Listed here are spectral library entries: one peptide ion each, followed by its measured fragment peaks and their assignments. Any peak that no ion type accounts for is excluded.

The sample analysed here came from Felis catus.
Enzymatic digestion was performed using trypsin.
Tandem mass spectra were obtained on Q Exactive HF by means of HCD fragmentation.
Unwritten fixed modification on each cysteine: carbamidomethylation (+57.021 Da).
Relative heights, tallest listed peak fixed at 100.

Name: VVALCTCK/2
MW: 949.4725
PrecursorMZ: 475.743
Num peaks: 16
72.082 100 imm. V
74.061 31 imm. T
84.082 10 imm. K-NH3
86.097 44 imm. L/I
129.102 20 y1-H2O
130.087 16 y1-NH3
133.043 12 imm. C(cam)
147.113 21 y1
171.149 64 a2
199.144 21 b2
307.144 17 y2
345.159 5 ALC internal
408.192 13 y3
568.224 14 y4
681.308 7 y5
752.345 16 y6
Chance of being right: 0.99